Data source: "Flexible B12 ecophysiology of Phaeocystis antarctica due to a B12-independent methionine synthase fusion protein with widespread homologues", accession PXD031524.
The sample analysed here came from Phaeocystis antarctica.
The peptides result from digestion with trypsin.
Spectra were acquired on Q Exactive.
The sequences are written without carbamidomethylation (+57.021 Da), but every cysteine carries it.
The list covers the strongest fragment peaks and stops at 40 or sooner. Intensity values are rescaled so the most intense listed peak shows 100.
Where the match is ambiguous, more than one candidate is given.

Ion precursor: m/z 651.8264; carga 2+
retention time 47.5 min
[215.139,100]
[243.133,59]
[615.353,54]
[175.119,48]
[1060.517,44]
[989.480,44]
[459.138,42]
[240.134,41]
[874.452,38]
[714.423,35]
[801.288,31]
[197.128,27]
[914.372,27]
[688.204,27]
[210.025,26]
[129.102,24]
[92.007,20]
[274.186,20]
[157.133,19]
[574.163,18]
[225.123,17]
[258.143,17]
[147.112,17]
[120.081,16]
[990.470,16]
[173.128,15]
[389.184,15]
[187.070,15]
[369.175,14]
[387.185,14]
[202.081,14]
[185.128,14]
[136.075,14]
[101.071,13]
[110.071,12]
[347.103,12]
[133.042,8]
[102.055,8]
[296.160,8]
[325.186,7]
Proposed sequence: ELADCVNQVVR
Estimated probability: 99%
Elemental formula: C53H91N17O19S; Calculated mass: 1301.6398 Da; Share of listed intensity explained: 55%; Backbone bonds with an ion: 7 of 10; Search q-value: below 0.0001; Protein's organism: Phaeocystis antarctica; Observed mass: 1301.638 Da; Stretches of unproven order: E1-L2, N7-V9
Annotated peaks:
mz,ion
101.071,Imm-Q
102.055,a1+
133.042,Imm-C(cam)
157.133,int. LA-CO
175.119,y1+
185.128,int. LA
187.070,int. AD
215.139,a2+
225.123,b2-H2O+
243.133,b2+
274.186,y2+
296.160,b3-H2O+
347.103,int. ADC
615.353,y5+
714.423,y6+
874.452,y7+
989.480,y8+
1060.517,y9+